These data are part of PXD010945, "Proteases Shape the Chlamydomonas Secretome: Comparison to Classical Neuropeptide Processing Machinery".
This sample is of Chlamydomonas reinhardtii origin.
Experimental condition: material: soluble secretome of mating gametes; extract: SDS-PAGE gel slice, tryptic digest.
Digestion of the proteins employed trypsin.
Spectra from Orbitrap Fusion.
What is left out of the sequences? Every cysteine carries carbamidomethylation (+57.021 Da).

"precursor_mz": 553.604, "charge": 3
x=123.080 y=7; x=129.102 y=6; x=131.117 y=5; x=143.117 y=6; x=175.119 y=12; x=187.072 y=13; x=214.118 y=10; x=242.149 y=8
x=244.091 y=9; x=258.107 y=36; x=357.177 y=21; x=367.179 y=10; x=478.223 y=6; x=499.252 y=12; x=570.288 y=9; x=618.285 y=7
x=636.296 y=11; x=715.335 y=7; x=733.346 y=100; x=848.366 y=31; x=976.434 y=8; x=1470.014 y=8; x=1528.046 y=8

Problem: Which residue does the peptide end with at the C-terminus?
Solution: Arginine (R)

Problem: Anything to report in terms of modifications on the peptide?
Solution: None to report.

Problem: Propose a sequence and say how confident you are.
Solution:
#1 ADAVAAALQDPSATSDR (prob. 0.99)

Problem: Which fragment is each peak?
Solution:
| m/z | ion |
|---|---|
| 175.12 | y1 |
| 478.22 | y4 |
| 636.30 | y6 |
| 733.35 | y7 |
| 367.18 | y7²⁺ |
| 848.37 | y8 |
| 976.43 | y9 |
| 187.07 | b2 |
| 258.11 | b3 |
| 357.18 | b4 |
| 499.25 | b6 |
| 570.29 | b7 |
| 618.29 | y6-H2O |
| 715.34 | y7-H2O |
| 214.12 | int. AAA |
| 242.15 | int. LQ |
| 244.09 | int. QD |

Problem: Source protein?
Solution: Glucosamine/galactosamine-6-phosphate isomerase domain-containing protein (CHLRE_08g370650v5, A0A2K3DH97), residues 282 to 298.

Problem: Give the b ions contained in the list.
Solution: b2, b3, b4, b6 and b7.

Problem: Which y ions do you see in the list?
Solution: y1, y4, y6, y7, y8 and y9.